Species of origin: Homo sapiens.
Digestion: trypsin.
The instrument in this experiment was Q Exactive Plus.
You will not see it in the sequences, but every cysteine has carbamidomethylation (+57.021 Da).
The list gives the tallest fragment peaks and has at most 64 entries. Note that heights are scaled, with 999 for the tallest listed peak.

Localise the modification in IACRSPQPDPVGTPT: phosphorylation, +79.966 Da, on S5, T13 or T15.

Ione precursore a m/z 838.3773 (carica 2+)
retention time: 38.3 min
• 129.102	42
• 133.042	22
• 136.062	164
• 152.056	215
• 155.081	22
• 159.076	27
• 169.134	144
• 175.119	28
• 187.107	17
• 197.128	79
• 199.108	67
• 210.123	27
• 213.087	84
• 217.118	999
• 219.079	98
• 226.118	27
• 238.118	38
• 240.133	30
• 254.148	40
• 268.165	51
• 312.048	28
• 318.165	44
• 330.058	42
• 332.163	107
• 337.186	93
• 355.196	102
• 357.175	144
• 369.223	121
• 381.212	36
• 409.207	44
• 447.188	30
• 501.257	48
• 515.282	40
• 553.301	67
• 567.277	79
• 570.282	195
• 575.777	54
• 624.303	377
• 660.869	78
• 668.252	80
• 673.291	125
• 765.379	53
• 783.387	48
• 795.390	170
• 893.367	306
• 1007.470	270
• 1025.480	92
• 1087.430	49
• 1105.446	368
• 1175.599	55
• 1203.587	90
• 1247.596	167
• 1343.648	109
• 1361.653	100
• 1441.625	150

IACRS[+79.9663]PQPDPVGTPT, modified at S5. S5 accounts for b5 at 668.252, b7 at 893.367 and b9 at 1105.446, which T13 cannot do. y2 at 217.118, b7 at 893.367 and b9 at 1105.446: consistent with S5, not with T15.

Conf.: 99%
Explained peaks: 133.042 immonium C(cam); 159.076 GT internal; 169.134 PV-CO internal; 197.128 PV internal; 199.108 y2-H2O; 213.087 PD internal; 217.118 y2; 226.118 PQ internal; 254.148 PVG internal; 318.165 y3; 355.196 PVGT internal; 357.175 y4-H2O; 409.207 PDPV internal; 447.188 b7^2+; 501.257 b4; 553.301 y6-H2O; 567.277 PDPVGT internal; 570.282 b5-H3PO4; 668.252 b5; 765.379 y8-H2O; 783.387 y8; 795.390 b7-H3PO4; 893.367 b7; 1007.470 b9-H3PO4; 1087.430 b9-H2O; 1105.446 b9; 1203.587 b11-H3PO4; 1361.653 b13-H3PO4; 1441.625 b13-H2O